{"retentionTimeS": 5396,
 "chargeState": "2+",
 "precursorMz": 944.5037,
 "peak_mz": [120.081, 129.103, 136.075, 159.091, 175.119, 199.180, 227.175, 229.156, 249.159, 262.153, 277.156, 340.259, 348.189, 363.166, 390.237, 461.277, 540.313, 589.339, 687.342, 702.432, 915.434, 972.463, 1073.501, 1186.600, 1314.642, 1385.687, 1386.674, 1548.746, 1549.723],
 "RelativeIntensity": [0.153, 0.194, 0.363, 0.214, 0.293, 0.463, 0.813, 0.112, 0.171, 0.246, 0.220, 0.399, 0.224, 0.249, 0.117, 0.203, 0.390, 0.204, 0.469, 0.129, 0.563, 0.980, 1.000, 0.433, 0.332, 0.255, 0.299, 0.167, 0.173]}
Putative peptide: LIIYAQLTGPMPQAESR 99%
PTMs: none | Monoisotopic mass: 1886.9924 Da | Error: +0.2 ppm | Matched intensity: 81% | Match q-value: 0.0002 | Neutral mass: 1886.993 Da
Matched peaks: 136.075 immonium Y | 175.119 y1 | 199.180 a2 | 227.175 b2 | 249.159 internal IY-CO | 262.153 y2 | 277.156 internal IY | 340.259 b3 | 348.189 internal IYA | 363.166 internal YAQ | 390.237 internal IIY | 461.277 internal IIYA | 687.342 y6 | 915.434 y8 | 972.463 y9 | 1073.501 y10 | 1186.600 y11 | 1314.642 y12 | 1385.687 y13 | 1548.746 y14

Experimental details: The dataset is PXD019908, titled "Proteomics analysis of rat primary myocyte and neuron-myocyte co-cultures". Organism: Rattus norvegicus. Recorded for this sample: material: neonatal cardiomyocyte and sympathetic neuron co-culture cells; treatment: co-culture with sympathetic stellate neurons. The digest was prepared with trypsin. Mass spectrometer: Q Exactive.